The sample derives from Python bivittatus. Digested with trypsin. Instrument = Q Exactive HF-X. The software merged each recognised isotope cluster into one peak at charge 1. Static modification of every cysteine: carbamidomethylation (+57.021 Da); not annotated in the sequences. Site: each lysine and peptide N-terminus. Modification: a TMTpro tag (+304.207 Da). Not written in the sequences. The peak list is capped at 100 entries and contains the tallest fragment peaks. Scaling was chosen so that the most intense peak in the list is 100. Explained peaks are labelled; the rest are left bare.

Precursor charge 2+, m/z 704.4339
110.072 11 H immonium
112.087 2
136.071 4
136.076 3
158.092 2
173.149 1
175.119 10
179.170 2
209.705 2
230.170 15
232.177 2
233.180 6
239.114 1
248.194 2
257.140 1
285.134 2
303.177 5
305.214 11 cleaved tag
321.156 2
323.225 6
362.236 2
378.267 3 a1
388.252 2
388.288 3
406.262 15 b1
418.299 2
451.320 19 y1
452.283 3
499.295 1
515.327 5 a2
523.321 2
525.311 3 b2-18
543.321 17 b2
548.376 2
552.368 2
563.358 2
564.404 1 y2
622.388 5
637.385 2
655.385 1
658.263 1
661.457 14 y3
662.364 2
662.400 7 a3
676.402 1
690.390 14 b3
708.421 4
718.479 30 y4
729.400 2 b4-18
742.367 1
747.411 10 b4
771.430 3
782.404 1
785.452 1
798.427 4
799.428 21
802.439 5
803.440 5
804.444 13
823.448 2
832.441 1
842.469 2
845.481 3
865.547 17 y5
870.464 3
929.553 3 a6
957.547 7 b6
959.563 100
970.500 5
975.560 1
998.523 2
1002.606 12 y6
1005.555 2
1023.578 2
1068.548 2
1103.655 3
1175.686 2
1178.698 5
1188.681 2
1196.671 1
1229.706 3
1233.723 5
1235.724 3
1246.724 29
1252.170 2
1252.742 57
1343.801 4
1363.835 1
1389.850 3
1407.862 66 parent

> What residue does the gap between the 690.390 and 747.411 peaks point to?
The residue mass of glycine (G) is 57.021, which matches the gap of 57.021.

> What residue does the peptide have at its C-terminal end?
Lysine (K).

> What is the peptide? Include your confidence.
THFGPLK [0.99]

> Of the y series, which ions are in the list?
y1, y2, y3, y4, y5 and y6.

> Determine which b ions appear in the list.
b1, b2, b3, b4 and b6.